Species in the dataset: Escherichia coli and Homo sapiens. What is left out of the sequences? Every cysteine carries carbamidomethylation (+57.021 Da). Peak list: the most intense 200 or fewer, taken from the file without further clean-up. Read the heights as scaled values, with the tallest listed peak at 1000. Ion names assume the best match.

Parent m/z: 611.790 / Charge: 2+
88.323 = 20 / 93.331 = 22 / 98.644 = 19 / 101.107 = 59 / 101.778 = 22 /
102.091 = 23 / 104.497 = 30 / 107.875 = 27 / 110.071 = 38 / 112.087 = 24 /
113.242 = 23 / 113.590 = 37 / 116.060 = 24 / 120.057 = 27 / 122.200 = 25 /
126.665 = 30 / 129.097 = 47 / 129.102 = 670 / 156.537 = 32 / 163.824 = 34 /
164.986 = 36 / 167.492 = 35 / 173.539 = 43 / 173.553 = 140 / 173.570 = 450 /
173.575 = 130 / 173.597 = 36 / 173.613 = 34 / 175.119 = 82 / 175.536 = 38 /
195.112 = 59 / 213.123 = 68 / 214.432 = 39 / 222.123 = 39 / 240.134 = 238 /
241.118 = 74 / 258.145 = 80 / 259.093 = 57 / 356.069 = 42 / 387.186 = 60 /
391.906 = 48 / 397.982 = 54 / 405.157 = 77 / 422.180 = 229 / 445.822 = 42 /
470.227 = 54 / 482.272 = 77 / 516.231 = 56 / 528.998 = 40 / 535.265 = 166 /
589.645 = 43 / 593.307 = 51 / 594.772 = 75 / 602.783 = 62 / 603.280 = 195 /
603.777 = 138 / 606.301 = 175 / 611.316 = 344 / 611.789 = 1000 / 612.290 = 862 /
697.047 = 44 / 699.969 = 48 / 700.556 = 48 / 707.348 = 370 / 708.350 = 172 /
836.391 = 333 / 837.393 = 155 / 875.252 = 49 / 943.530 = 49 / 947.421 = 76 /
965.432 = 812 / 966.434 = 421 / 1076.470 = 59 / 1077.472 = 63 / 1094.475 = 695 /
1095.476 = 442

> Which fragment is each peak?
611.789 [p++] | 612.290 [p++ 13C] | 965.432 [y8] | 1094.475 [y9] | 1095.476 [y9 13C] | 966.434 [y8 13C] | 707.348 [y6] | 836.391 [y7] | 240.134 [b2-H2O] | 422.180 [y3] | 603.280 [p-NH3++] | 606.301 [y5] | 708.350 [y6 13C] | 535.265 [y4] | 837.393 [y7 13C] | 603.777 [p-NH3++ 13C] | 175.119 [y1] | 258.145 [b2] | 405.157 [y3-NH3] | 947.421 [y8-H2O] | 241.118 [b2-NH3] | 1077.472 [y9-H2O 13C] | 602.783 [p-H2O++] | 387.186 [b3] | 101.107 [a1] | 1076.470 [y9-H2O] | 259.093 [internal EE] | 516.231 [b4] | 112.087 [imm(R-NH3)]

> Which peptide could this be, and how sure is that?
KEEETALSCR, probability 0.99

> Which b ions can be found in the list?
b2, b3 and b4.

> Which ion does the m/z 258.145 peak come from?
The peak at m/z 258.145 is the ion b2, which here means the first 2 residues (KE), charge 1+.